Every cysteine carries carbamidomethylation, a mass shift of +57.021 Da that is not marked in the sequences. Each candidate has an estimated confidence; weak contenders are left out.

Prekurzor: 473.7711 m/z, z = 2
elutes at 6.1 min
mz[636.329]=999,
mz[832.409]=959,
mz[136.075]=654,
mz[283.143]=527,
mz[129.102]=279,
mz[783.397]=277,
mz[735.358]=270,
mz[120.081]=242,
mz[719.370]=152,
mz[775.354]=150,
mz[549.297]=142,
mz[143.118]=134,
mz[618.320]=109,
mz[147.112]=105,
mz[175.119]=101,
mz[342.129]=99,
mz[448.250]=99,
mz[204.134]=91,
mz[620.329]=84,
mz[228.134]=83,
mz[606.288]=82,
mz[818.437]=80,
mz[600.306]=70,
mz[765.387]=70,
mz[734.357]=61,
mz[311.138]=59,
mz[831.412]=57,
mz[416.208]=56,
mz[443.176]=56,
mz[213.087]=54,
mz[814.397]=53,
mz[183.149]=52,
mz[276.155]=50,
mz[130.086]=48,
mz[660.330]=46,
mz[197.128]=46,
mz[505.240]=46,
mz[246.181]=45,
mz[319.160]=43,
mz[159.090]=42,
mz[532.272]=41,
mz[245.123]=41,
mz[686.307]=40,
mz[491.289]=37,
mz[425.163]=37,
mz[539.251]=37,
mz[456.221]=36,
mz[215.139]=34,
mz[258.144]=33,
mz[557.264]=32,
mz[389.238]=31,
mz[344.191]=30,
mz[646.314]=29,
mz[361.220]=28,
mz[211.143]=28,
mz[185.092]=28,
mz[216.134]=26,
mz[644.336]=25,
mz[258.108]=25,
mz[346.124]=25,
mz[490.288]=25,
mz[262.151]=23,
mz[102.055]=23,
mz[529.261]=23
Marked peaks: 147.11 y1 +K, 204.13 y2 +G, 319.16 y3 +D, 505.24 y4 +W, 606.29 y5 +T, 719.37 y6 +L, 818.44 y7 +V, 129.10 y1-18, 130.09 y1-17, 211.14 b2-17, 783.40 b7-17, 159.09 imm. W
Possible sequences:
  KVLTWDGK (confidence 0.90)
PTMs: none
Intensity explained: 17%
Bond coverage: 7 of 7
Residues the ladder does not order: none

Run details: The proteins were cleaved with trypsin. The mass spectrometer was Orbitrap Fusion Lumos.